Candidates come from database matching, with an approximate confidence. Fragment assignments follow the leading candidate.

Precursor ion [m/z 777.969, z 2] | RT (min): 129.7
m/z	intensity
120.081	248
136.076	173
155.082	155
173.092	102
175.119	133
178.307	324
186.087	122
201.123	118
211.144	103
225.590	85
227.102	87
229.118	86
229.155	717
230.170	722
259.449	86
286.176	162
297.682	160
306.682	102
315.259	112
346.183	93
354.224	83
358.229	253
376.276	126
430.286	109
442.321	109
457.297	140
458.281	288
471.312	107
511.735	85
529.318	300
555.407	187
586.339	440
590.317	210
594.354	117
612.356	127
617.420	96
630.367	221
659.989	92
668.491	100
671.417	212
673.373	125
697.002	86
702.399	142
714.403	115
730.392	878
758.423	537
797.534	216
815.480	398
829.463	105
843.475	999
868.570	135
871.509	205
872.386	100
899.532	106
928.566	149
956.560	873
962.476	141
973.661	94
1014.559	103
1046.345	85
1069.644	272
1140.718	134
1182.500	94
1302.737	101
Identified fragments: 229.155 [y2 +PL]; 286.176 [y3 +G]; 358.229 [b1 +(tmt)-Q]; 471.312 [b2 +L]; 586.339 [b3 +D]; 673.373 [b4 +S]; 730.392 [b5 +G]; 843.475 [b6 +L]; 956.560 [b7 +L]; 1069.644 [b8 +L]; 211.144 [y2-H2O]; 702.399 [a5]; 815.480 [a6]; 928.566 [a7]; 230.170 [tag ion]
Best match: (tmt)-QLDSGLLLVTGPL, very strong, 99%
PTMs: a TMT 6/10/11-plex tag on the N-terminus | Molecular formula: C68[13C]4H124N15[15N]O21 | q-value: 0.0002 | Taxon: Mus musculus | Specificity: one end was not made by the enzyme | Residues whose order the peaks leave open: V9-T10, P12-L13

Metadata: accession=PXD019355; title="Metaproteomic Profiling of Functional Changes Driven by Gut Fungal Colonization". Material from Mus musculus was analysed. Gnotobiotic mice were colonized with a bacterial consortium, a fungal consortium, both, or kept germ-free to study how gut fungi change the host proteome. Jejunal tissue was analysed with TMT 6-plex labelling, with several samples mixed in each run. Sample details: material: jejunal tissue. Protease: trypsin. Precursors were fragmented using HCD; instrument: Orbitrap Fusion Lumos.